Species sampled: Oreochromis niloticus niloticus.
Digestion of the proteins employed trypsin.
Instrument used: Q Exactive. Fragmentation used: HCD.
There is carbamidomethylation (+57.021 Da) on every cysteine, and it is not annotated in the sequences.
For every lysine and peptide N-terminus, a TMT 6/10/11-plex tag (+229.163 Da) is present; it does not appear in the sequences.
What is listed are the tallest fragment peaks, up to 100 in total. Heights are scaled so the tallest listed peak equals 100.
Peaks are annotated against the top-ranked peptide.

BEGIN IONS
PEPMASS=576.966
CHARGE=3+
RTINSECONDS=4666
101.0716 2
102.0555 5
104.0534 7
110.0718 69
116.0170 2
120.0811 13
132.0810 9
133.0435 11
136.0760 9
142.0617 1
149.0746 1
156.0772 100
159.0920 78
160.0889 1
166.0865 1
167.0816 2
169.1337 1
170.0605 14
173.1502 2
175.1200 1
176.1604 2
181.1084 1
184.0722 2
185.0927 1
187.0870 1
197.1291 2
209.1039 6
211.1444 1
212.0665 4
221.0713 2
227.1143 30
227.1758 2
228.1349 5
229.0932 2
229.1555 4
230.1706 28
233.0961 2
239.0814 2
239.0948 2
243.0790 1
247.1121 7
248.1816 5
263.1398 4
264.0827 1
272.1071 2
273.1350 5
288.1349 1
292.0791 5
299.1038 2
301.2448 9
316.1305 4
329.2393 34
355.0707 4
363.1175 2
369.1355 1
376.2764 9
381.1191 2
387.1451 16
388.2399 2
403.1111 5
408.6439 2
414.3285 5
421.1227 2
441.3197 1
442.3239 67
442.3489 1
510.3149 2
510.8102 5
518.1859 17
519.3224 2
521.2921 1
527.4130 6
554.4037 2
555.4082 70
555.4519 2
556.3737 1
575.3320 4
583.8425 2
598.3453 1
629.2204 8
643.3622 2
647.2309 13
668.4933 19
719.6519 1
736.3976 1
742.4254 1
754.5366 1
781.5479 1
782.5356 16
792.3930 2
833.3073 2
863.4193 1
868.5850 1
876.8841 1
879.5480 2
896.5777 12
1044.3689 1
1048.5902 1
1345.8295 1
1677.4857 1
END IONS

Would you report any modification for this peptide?
Negative.

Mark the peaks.
imm E	102.0555
imm M	104.0534
imm H	110.0718
imm C(cam)	133.0435
y(1)+	156.0772
imm W	159.0920
y(2)-H2O+	209.1039
y(2)+	227.1143
int(II)	227.1758
int(LN)	228.1349
int(NN)	229.0932
intact tag	230.1706
int(MC-CO)	264.0827
int(WE-CO)	288.1349
int(MC)	292.0791
a(1)+	301.2448
int(WE)	316.1305
b(1)+	329.2393
int(MCA)	363.1175
y(3)-H2O+	369.1355
y(3)+	387.1451
int(EMC-H2O)	403.1111
a(2)+	414.3285
int(EMC)	421.1227
b(2)+	442.3239
y(4)+	518.1859
a(3)+	527.4130
b(3)+	555.4082
y(5)-H2O+	629.2204
y(5)+	647.2309
b(4)+	668.4933
a(5)+	754.5366
b(5)+	782.5356
y(6)+	833.3073
a(6)+	868.5850
b(6)-NH3+	879.5480
b(6)+	896.5777
y(8)-NH3+	1044.3689

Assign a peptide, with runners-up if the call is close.
1. VIILNNWEMCAH - secure

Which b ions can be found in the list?
b1, b2, b3, b4, b5 and b6.

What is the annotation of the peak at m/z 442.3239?
The signal at m/z 442.3239 is annotated b(2)+: the first 2 residues (VI), charge 1+.

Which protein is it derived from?
Plasma retinol-binding protein II (RBP4, A0A669EA05), residues 144 to 155.

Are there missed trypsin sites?
No, none.